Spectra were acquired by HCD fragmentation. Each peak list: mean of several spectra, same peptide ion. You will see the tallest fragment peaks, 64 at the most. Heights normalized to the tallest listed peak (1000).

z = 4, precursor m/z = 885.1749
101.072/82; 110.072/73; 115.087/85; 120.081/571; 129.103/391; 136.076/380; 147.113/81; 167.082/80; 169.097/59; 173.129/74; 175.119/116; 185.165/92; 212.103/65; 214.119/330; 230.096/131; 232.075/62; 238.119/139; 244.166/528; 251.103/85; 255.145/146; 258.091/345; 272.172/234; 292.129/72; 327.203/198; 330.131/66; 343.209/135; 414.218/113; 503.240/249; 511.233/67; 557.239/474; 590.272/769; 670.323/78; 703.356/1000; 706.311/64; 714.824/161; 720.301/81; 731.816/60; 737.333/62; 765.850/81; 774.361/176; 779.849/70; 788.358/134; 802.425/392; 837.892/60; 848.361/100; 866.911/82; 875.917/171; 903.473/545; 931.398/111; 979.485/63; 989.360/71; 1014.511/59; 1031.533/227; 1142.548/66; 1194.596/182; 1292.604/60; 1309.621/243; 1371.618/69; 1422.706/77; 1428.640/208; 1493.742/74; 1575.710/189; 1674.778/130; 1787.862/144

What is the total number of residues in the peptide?
Residue count: 31.

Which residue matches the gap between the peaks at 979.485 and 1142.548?
It works out to 163.063, which fits tyrosine (Y) (residue mass 163.063).

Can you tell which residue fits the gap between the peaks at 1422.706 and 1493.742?
A gap of 71.036 fits alanine (A), residue mass 71.037.

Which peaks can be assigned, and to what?
175.12 (y1), 272.17 (y2), 343.21 (y3), 503.24 (y4), 590.27 (y5), 703.36 (y6), 802.43 (y7), 903.47 (y8), 1031.53 (y9), 1194.60 (y10), 1309.62 (y11), 1422.71 (y12), 1493.74 (y13), 875.92 (y15(2+)), 214.12 (b2), 327.20 (b3), 979.49 (b9), 1142.55 (b10), 1371.62 (b12), 1428.64 (b13), 714.82 (b13(2+)), 1575.71 (b14), 788.36 (b14(2+)), 1674.78 (b15), 837.89 (b15(2+)), 1787.86 (b16), 255.15 (y2-NH3), 1014.51 (y9-NH3), 1292.60 (y11-NH3), 866.91 (y15-H2O(2+)), 706.31 (b13-NH3(2+)), 779.85 (b14-NH3(2+)), 169.10 (int(AP)), 230.10 (int(PC(+57.02)-CO)), 232.08 (int(C(+57.02)A)), 258.09 (int(PC(+57.02))), 292.13 (int(YQ)), 557.24 (int(PC(+57.02)AID)), 720.30 (int(PC(+57.02)AIDY)), 101.07 (Q immonium), 110.07 (H immonium), 120.08 (F immonium), 136.08 (Y immonium)

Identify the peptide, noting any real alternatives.
VNLIGEHTDYNDGFVLPC(+57.02)AIDYQTVISC(+57.02)APR
ID confidence: 99%

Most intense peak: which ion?
The peak at m/z 703.356 belongs to y6, i.e. the last 6 residues (ISCAPR), charge 1+.

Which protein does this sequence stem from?
Galactokinase (galK, P0A6T3), residues 29 to 59.

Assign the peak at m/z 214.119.
m/z 214.119 represents b2, namely the first 2 residues (VN), charge 1+.

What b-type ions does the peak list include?
b2, b3, b9, b10, b12, b13, b14, b15 and b16.